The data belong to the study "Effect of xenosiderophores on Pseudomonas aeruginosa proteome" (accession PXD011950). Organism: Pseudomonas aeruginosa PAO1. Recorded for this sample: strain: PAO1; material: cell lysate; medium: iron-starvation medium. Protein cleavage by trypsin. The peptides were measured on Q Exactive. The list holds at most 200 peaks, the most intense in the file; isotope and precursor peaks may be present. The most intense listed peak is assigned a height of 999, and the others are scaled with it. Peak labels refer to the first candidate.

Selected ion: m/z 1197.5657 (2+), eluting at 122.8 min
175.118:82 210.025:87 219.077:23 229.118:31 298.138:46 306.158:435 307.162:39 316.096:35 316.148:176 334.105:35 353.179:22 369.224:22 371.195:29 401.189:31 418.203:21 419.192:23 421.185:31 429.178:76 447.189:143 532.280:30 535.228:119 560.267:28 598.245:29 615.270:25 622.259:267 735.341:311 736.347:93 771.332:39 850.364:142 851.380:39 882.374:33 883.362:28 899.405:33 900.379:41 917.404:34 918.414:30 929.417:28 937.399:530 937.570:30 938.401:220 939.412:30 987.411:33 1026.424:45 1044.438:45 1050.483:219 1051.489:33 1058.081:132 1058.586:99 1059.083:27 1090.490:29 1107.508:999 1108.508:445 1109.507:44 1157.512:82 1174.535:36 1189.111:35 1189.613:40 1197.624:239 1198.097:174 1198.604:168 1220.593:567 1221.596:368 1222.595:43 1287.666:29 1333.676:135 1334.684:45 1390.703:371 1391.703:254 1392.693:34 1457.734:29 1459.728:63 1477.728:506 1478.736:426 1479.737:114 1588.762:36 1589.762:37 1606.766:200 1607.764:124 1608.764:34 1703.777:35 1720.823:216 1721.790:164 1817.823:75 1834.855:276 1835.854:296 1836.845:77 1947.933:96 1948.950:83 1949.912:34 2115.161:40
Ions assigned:
- y1, 175.118
- y2, 306.158
- y3, 421.185
- y4, 535.228
- y5, 622.259
- y6, 735.341
- y7, 850.364
- y8, 937.399
- y9, 1050.483
- y10, 1107.508
- y11, 1220.593
- y12, 1333.676
- y13, 1390.703
- y14, 1477.728
- y15, 1606.766
- y16, 1720.823
- y17, 1834.855
- y18, 1947.933
- b2, 229.118
- b3, 316.148
- b4, 447.189
- b5, 560.267
- b8, 917.404
- b11, 1174.535
- b14, 1457.734
- y10-17, 1090.490
- y14-18, 1459.728
- y15-18, 1588.762
- y16-17, 1703.777
- y17-17, 1817.823
- b3-18, 298.138
- b4-18, 429.178
- b7-17, 771.332
- b8-17, 900.379
- b9-17, 987.411
- b10-17, 1044.438
- b11-17, 1157.512
- a4, 419.192
- a5, 532.280
- internal-SM, 219.077
- internal-DSM-18, 316.096
- internal-DSM, 334.105
- y2 13C, 307.162
- y6 13C, 736.347
- b8 13C, 918.414
- y8 13C, 938.401
- y8 13C2, 939.412
- y9 13C, 1051.489
- y10 13C, 1108.508
- y10 13C2, 1109.507
- y11 13C, 1221.596
- y11 13C2, 1222.595
- y12 13C, 1334.684
- y13 13C, 1391.703
- y14 13C, 1478.736
- y14 13C2, 1479.737
- y15-18 13C, 1589.762
- y15 13C, 1607.764
- y15 13C2, 1608.764
- y17 13C, 1835.854
- y17 13C2, 1836.845
- y18 13C, 1948.950
Assignment: IDSMLNNESGLLGLSDLSNDMR, probability 0.99
Molecular formula: C97H164N28O38S2; Error: -1.4 ppm; Matched intensity: 85%; Bonds covered: 20 of 21; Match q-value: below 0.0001; Precursor neutral mass: 2393.117 Da; Residues whose order the peaks leave open: I1-D2